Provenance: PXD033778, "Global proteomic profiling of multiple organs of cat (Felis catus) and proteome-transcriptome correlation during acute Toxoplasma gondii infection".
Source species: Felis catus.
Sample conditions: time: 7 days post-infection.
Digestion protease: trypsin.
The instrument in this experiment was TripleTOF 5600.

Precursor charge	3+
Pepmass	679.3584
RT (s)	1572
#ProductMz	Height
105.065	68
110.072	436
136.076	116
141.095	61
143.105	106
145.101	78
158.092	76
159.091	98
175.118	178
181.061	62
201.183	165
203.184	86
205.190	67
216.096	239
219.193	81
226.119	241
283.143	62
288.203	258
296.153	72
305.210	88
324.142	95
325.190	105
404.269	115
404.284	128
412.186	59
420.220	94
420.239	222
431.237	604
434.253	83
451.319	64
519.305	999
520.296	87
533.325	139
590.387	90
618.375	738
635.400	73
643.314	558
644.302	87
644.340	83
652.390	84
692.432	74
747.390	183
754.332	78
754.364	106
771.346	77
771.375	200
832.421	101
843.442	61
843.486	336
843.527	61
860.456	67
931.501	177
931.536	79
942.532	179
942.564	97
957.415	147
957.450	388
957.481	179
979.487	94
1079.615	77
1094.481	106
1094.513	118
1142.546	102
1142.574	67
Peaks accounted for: [(110.072, "H immonium"), (158.092, "y(1)-NH3"), (159.091, "W immonium"), (175.118, "y(1)"), (226.119, "internal PQ"), (305.210, "intact tag"), (404.284, "b(1)"), (431.237, "y(4)"), (519.305, "b(2)"), (590.387, "a(3)"), (618.375, "b(3)"), (643.314, "y(6)"), (771.375, "y(7)"), (843.486, "b(5)"), (942.564, "b(6)"), (957.450, "y(8)"), (1079.615, "b(7)"), (1094.513, "y(9)")]
Sequences that fit:
1. [iTRAQ8plex]-VDVPQVHWQPDAQGR - 99%
Molecular formula: C83[13C]7H138N27[15N]O26
Protein: Gasdermin D (GSDMD, A0ABI7VV25)
Residues: 455-469
Precursor neutral mass: 2035.053 Da
Order not shown by the fragments: P4-Q5, P10-D11, A12-G14